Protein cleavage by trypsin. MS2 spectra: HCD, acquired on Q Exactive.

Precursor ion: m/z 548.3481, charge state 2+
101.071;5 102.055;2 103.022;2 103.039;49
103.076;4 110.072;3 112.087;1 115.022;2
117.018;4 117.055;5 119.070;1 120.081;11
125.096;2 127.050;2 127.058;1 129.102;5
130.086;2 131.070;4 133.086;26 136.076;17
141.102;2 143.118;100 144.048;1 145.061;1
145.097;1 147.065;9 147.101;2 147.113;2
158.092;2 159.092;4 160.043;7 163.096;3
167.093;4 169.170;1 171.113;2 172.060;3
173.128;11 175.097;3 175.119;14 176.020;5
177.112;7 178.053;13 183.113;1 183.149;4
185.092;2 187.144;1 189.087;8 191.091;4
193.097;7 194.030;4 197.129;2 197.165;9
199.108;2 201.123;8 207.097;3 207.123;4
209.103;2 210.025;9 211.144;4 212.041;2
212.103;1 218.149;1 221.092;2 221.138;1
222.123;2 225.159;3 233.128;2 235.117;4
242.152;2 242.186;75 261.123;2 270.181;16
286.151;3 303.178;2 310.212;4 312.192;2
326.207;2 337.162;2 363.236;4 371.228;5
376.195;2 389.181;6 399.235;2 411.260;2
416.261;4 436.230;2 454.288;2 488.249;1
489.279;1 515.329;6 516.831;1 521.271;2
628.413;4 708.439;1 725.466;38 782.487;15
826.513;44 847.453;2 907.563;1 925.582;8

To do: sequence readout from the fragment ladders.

The precursor, m/z 548.3481 with charge state 2+, has neutral mass 1094.682 Da.

y series, C-terminal residue first, counted from water plus a proton (19.018):
y1 175.119: +156.101 = R
y2 303.178: +128.059 = Q
y3 416.261: +113.083 = L/I
y4 515.329: +99.068 = V
y5 628.413: +113.084 = L/I
y6 725.466: +97.053 = P
y7 826.513: +101.047 = T
y8 925.582: +99.069 = V
How far from the last y ion to MH+? 170.11 = L/I with the terminal +57.02

Starting from a proton (1.007), the b series reads from the N-terminus:
b1 171.113: +170.106 = L/I with the terminal +57.02
b2 270.181: +99.068 = V
b3 371.228: +101.047 = T

The matching peptide is (+57.02)-LVTPIVLQR; 1094.681 Da is its calculated mass. Caveat: nothing in these steps tells L from I.

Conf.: 0.85
Interpreted peaks:
| m/z | ion |
|---|---|
| 143.12 | a1 |
| 242.19 | a2 |
| 826.51 | y7 |
| 725.47 | y6 |
| 270.18 | b2 |
| 175.12 | y1 |
| 173.13 | internal VT-CO |
| 201.12 | internal VT |
| 925.58 | y8 |
| 515.33 | y4 |
| 371.23 | b3 |
| 101.07 | Imm-Q |
| 183.15 | internal PI-CO |
| 211.14 | internal PI |
| 363.24 | y6++ |
| 310.21 | internal PIV |
| 628.41 | y5 |
| 416.26 | y3 |
| 286.15 | y2-NH3 |
| 312.19 | internal TPI |
| 399.24 | y3-NH3 |
| 171.11 | b1 |
| 303.18 | y2 |
| 199.11 | internal TP |
| 158.09 | y1-NH3 |
| 242.15 | internal LQ |
| 454.29 | y8-H2O++ |
| 411.26 | internal VTPI |
| 907.56 | y8-H2O |
| 708.44 | y6-NH3 |
| 183.11 | internal VT-H2O |
| 112.09 | Imm-R-NH3 |